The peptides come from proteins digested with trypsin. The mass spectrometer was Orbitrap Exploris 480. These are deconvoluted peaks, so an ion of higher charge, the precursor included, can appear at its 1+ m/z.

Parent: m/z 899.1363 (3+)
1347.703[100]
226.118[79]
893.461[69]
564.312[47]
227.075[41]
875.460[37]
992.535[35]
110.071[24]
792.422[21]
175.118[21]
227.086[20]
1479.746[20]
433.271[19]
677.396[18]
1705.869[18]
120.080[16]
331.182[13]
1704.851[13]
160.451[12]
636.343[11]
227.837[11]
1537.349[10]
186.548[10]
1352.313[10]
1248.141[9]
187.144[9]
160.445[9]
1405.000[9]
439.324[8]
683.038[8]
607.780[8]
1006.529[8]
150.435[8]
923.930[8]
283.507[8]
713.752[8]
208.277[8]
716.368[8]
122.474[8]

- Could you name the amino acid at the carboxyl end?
  It is arginine (R).

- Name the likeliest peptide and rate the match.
  [TMTpro]-QMIDTVPQMPLMLQENFTVR, probability 99%

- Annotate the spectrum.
  imm F 120.080
y1 175.118
internal PQ 226.118
b1 433.271
b2 564.312
y5 636.343
b3 677.396
b4 792.422
b5-H2O 875.460
b5 893.461
b6 992.535
y8 1006.529
y11 1347.703